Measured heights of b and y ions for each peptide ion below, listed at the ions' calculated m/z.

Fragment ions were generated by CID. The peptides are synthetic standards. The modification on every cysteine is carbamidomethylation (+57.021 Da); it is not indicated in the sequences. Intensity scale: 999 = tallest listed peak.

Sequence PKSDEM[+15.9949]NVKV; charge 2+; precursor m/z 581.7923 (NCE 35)
523.253 = 999 [b9^2]; 917.403 = 779 [b8]; 937.430 = 679 [y8]; 533.266 = 370 [y9^2]; 428.214 = 210 [b4]
226.155 = 180 [b2]; 735.371 = 180 [y6]; 557.257 = 130 [b5]; 459.293 = 110 [y4]; 850.398 = 110 [y7]
246.181 = 100 [y2]; 606.328 = 80 [y5]; 818.335 = 50 [b7]; 313.187 = 40 [b3]; 409.671 = 40 [b7^2]
345.250 = 30 [y3]; 469.218 = 30 [y8^2]; 704.292 = 20 [b6]; 1065.525 = 10 [y9]

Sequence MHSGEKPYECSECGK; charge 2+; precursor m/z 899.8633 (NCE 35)
1129.429 = 999 [y9]; 765.814 = 340 [y13^2]; 1530.620 = 270 [y13]; 542.203 = 250 [b5]; 1257.524 = 210 [y10]
1443.588 = 210 [y12]; 740.270 = 180 [y6]; 670.298 = 170 [b6]; 364.165 = 150 [y3]; 1059.456 = 150 [b9]
269.107 = 130 [b2]; 1435.562 = 120 [b12]; 869.313 = 100 [y7]; 834.343 = 90 [y14^2]; 356.139 = 80 [b3]
580.240 = 60 [y5]; 1032.376 = 60 [y8]; 1219.487 = 60 [b10]; 767.350 = 50 [b7]; 798.300 = 50 [b13^2]
930.414 = 50 [b8]; 1306.519 = 40 [b11]; 718.284 = 20 [b12^2]; 1386.566 = 20 [y11]; 1652.614 = 20 [b14]
413.160 = 10 [b4]; 610.247 = 10 [b10^2]; 629.266 = 10 [y10^2]; 722.298 = 10 [y12^2]; 1595.592 = 10 [b13]

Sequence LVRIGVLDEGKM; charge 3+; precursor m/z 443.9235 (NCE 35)
579.244 = 999 [y5]; 638.435 = 709 [b6]; 559.305 = 579 [y10^2]; 346.668 = 430 [y6^2]; 376.263 = 340 [b7^2]
590.856 = 260 [b11^2]; 424.713 = 230 [y8^2]; 464.217 = 230 [y4]; 335.175 = 210 [y3]; 692.328 = 210 [y6]
433.777 = 200 [b8^2]; 319.721 = 190 [b6^2]; 290.126 = 160 [y5^2]; 608.840 = 160 [y11^2]; 751.519 = 130 [b7]
185.134 = 110 [b3^2]; 369.261 = 110 [b3]; 539.366 = 110 [b5]; 498.298 = 100 [b9^2]; 213.160 = 60 [b2]
482.345 = 50 [b4]; 526.809 = 50 [b10^2]; 150.058 = 40 [y1]; 396.202 = 40 [y7^2]; 270.187 = 30 [b5^2]
241.676 = 20 [b4^2]; 278.153 = 20 [y2]; 481.255 = 20 [y9^2]; 866.546 = 20 [b8]; 791.397 = 10 [y7]

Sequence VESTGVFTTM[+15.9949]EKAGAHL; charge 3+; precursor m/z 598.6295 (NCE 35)
783.385 = 999 [y15^2]; 611.300 = 110 [y11^2]; 739.869 = 100 [y14^2]; 229.118 = 90 [b2]; 847.906 = 90 [y16^2]
689.345 = 70 [y13^2]; 660.834 = 50 [y12^2]; 537.766 = 40 [y10^2]; 573.288 = 30 [b6]; 487.242 = 20 [y9^2]
831.893 = 10 [b16^2]

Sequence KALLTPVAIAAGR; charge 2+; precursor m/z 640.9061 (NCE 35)
754.457 = 999 [y8]; 855.505 = 549 [y9]; 527.355 = 250 [b5]; 968.589 = 210 [y10]; 1081.673 = 180 [y11]
1152.710 = 170 [y12]; 426.307 = 160 [b4]; 624.408 = 70 [b6]; 313.223 = 60 [b3]; 558.336 = 50 [y6]
374.215 = 40 [y4]; 487.299 = 30 [y5]; 576.859 = 30 [y12^2]; 657.404 = 30 [y7]; 723.476 = 30 [b7]
794.513 = 30 [b8]; 907.598 = 30 [b9]; 200.139 = 20 [b2]; 303.178 = 20 [y3]; 428.256 = 20 [y9^2]
541.340 = 20 [y11^2]; 553.850 = 20 [b12^2]; 489.821 = 10 [b10^2]; 525.340 = 10 [b11^2]; 978.635 = 10 [b10]
1049.672 = 10 [b11]; 1106.693 = 10 [b12]

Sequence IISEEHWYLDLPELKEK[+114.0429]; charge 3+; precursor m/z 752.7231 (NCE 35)
857.473 = 999 [y6]; 429.240 = 659 [y6^2]; 643.806 = 400 [b10^2]; 1399.689 = 250 [b11]; 1286.605 = 230 [b10]
631.377 = 160 [y4]; 1015.497 = 160 [y15^2]; 485.782 = 140 [y7^2]; 700.348 = 130 [b11^2]; 518.293 = 120 [y3]
760.420 = 70 [y5]; 813.396 = 70 [b13^2]; 998.507 = 50 [b16^2]; 1058.494 = 50 [b8]; 1085.584 = 50 [y8]
1072.039 = 40 [y16^2]; 1171.578 = 40 [b9]; 227.175 = 30 [b2]; 529.751 = 30 [b8^2]; 586.293 = 30 [b9^2]
970.557 = 30 [y7]; 261.156 = 20 [y1]; 390.198 = 20 [y2]; 543.295 = 20 [y8^2]; 572.293 = 20 [b5]
681.369 = 20 [y10^2]; 709.352 = 20 [b6]; 869.938 = 20 [b14^2]; 907.460 = 20 [y13^2]; 933.985 = 20 [b15^2]
971.981 = 20 [y14^2]; 842.938 = 10 [y12^2]; 895.431 = 10 [b7]

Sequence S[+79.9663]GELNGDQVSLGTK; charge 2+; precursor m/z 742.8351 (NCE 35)
904.473 = 999 [y9]; 505.298 = 949 [y5]; 1018.516 = 699 [y10]; 354.070 = 689 [b3]; 1131.600 = 509 [y11]
305.182 = 380 [y3]; 418.266 = 280 [y4]; 604.366 = 240 [y6]; 980.372 = 230 [b9]; 566.304 = 190 [y11^2]
732.425 = 190 [y7]; 847.452 = 180 [y8]; 467.154 = 160 [b4]; 581.197 = 160 [b5]; 638.218 = 130 [b6]
225.027 = 80 [b2]; 630.825 = 80 [y12^2]; 1180.488 = 80 [b11]; 881.304 = 70 [b8]; 1067.404 = 60 [b10]
659.336 = 50 [y13^2]; 1338.557 = 40 [b13]; 248.160 = 30 [y2]; 1317.664 = 20 [y13]; 366.716 = 10 [y7^2]
753.245 = 10 [b7]